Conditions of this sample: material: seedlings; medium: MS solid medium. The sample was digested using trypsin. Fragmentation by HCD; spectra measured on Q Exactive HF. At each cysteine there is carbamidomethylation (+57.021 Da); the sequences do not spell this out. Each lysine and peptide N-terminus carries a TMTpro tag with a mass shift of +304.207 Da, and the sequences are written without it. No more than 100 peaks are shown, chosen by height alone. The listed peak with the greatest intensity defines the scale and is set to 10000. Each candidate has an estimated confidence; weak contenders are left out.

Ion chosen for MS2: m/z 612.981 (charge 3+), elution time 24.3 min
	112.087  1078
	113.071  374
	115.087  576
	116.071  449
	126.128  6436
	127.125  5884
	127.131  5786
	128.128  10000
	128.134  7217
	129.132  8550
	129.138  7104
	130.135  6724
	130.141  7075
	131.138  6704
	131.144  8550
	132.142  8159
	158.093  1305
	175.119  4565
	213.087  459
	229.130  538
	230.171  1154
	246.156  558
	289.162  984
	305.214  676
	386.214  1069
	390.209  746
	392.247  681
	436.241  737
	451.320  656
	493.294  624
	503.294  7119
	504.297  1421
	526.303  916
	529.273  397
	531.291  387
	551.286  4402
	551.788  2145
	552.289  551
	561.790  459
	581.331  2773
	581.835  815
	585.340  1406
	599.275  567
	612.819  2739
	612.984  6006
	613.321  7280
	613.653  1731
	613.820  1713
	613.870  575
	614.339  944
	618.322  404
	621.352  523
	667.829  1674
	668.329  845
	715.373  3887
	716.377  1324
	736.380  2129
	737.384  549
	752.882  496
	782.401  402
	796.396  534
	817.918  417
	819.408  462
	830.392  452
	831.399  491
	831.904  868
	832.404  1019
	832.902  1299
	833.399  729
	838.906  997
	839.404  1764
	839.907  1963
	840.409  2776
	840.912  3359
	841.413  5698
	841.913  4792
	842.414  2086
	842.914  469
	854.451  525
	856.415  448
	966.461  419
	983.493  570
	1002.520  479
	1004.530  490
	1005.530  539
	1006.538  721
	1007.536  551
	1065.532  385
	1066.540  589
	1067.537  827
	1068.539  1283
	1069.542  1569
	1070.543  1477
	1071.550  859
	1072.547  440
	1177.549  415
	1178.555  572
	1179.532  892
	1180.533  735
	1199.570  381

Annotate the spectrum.
175.12 = y1; 246.16 = y2; 390.21 = y4; 503.29 = y5; 618.32 = y6; 715.37 = y7; 436.24 = y8²⁺; 551.29 = y10²⁺; 392.25 = b1; 493.29 = b2; 621.35 = b3; 736.38 = b4; 966.46 = b6; 561.79 = b7²⁺; 667.83 = b9²⁺; 752.88 = b11²⁺; 796.40 = b12²⁺; 158.09 = y1-NH3; 229.13 = y2-NH3; 854.45 = y8-NH3; 983.49 = y9-NH3; 1199.57 = y11-NH3; 612.98 = precursor³⁺; 213.09 = int PD; 112.09 = imm R-NH3; 305.21 = tag ion; 126.13 = tag reporter; 127.13 = tag reporter; 127.13 = tag reporter; 128.13 = tag reporter; 128.13 = tag reporter; 129.13 = tag reporter; 129.14 = tag reporter; 130.14 = tag reporter; 130.14 = tag reporter; 131.14 = tag reporter; 131.14 = tag reporter; 132.14 = tag reporter; 504.30 = y5 13C; 551.79 = y10²⁺ 13C; 552.29 = y10²⁺ 13C2; 613.32 = precursor³⁺ 13C; 613.65 = precursor³⁺ 13C2; 668.33 = b9²⁺ 13C; 716.38 = y7 13C; 737.38 = b4 13C

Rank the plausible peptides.
1. STQDTERPDLGSAR [99%]

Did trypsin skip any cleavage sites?
Zero missed sites.

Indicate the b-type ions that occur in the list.
b1, b2, b3, b4, b6, b7, b9, b11 and b12.

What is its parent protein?
Electron transfer flavoprotein subunit alpha, mitochondrial (ETFA, Q9C6I6), residues 232 to 245.